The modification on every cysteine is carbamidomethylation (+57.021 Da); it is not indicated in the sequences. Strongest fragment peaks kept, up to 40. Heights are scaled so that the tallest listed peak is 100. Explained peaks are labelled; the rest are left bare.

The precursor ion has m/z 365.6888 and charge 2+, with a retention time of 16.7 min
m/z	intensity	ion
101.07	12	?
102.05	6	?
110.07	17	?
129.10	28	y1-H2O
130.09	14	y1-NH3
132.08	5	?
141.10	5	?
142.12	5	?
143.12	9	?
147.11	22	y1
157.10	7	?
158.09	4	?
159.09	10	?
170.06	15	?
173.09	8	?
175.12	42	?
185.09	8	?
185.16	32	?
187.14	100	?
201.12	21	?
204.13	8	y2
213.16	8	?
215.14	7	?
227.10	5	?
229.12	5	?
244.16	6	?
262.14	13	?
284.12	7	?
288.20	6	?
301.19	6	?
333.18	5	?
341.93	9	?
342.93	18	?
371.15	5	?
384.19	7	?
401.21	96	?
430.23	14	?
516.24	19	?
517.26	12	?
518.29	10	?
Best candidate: TPVNDGK [0.25] or ATGAADPK [0.15] or another sequence or form [0.60]
More than one sequence is compatible with the scan.

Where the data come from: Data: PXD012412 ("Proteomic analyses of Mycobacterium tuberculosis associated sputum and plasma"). The study's record names Mycobacterium tuberculosis and Homo sapiens. The sample: material: blood plasma; extract: FASP tryptic digest. Peptides were generated by digestion with trypsin. The peptide ions were fragmented by HCD; the mass spectrometer was Q Exactive.